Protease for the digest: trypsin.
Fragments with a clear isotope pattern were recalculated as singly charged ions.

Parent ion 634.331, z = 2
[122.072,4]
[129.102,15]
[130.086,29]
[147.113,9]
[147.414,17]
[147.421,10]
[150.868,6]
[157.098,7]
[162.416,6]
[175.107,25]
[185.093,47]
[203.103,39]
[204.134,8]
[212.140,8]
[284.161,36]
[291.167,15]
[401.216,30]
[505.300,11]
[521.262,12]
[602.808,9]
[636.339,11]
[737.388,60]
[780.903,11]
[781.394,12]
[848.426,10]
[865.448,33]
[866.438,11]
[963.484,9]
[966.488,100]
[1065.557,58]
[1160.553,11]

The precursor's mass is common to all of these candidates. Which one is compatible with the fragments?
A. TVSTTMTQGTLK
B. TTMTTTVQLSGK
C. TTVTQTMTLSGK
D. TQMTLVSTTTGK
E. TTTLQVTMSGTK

C

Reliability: 99%
Explained peaks:
- y1, 147.11
- y2, 204.13
- y3, 291.17
- y5, 505.30
- y6, 636.34
- y7, 737.39
- y8, 865.45
- y9, 966.49
- y10, 1065.56
- b2, 203.10
- y1-18, 129.10
- y1-17, 130.09
- y8-17, 848.43
- b2-18, 185.09
- b3-18, 284.16
- a2, 175.11